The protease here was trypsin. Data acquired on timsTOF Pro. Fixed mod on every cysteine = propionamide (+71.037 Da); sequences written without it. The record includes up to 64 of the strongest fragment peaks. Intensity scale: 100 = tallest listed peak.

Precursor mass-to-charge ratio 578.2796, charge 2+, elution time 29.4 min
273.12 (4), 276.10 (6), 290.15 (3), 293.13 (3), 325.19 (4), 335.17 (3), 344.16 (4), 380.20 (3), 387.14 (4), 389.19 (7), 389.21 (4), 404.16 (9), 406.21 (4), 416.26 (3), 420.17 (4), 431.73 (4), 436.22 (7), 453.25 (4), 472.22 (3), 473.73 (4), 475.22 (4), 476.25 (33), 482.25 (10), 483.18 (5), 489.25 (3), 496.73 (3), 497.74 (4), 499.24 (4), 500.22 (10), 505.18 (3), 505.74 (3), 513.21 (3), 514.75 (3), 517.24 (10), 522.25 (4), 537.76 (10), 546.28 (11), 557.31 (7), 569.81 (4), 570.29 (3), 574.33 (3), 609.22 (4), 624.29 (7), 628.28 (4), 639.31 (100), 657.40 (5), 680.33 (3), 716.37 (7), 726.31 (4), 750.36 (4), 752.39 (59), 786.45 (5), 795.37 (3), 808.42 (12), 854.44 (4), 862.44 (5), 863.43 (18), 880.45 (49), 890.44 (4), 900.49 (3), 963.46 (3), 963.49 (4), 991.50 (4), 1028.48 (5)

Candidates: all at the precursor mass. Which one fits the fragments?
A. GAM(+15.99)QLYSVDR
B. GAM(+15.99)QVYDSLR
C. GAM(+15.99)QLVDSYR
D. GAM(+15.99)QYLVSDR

Option A.

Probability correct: 99%
Peak annotations:
290.15: y2
389.21: y3
476.25: y4
639.31: y5
752.39: y6
880.45: y7
276.10: b3
404.16: b4
517.24: b5
273.12: y2-NH3
862.44: y7-H2O
863.43: y7-NH3
431.73: y7-H2O++
963.49: y8-CH4SO
505.74: y8-NH3++
387.14: b4-NH3
453.25: b5-CH4SO
499.24: b5-H2O
500.22: b5-NH3
489.25: a5
546.28: p-CH4SO++
389.19: internal M(+15.99)QL